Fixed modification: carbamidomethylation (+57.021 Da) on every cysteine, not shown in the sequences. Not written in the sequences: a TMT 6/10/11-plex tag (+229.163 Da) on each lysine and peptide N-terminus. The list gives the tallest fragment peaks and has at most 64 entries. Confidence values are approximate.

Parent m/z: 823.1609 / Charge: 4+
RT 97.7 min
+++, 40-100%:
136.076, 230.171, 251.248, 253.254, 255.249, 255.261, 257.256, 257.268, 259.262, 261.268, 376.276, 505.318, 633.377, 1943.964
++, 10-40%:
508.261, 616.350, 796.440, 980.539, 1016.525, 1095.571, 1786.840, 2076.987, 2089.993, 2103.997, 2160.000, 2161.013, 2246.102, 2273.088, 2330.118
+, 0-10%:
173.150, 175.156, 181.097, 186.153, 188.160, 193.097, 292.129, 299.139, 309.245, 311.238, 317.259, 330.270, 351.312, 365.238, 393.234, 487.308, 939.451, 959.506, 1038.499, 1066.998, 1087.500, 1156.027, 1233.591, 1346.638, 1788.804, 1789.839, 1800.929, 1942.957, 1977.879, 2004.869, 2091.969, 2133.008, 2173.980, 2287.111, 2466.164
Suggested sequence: YDKDDSKCEDCGLGYYQEK 99%
Modified residues: only the fixed ones
Precursor mass error: +1.7 ppm
Explained intensity: 38%
Protein match: Uncharacterized protein (MGAL_10B058600, A0A8B6F3H4)
Residues: 879-897
Taxon: Mytilus galloprovincialis
Neutral mass: 3288.614 Da
Order taken from the database: K3-D4, S6-D10
Matched peaks: 136.076 immonium Y | 230.171 tag ion | 365.238 a1 | 376.276 y1 | 393.234 b1 | 487.308 y2-H2O | 505.318 y2 | 508.261 b2 | 616.350 y3-NH3 | 633.377 y3 | 796.440 y4 | 959.506 y5 | 980.539 b4 | 1016.525 y6 | 1095.571 b5 | 1943.964 b10 | 2089.993 y13-H2O | 2103.997 b11 | 2133.008 a12 | 2161.013 b12

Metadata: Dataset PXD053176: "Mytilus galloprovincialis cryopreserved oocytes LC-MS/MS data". In terms of species, the sample is from Mytilus galloprovincialis. Recorded for this sample: material: oocytes; multiplexed conditions: seawater control, DMSO 1.5 M, ethylene glycol 1.5 M, each cryoprotectant with flash freezing or monitored slow freezing; fraction: 4. The protein sample was treated with trypsin for digestion. The data come from LTQ Orbitrap Elite.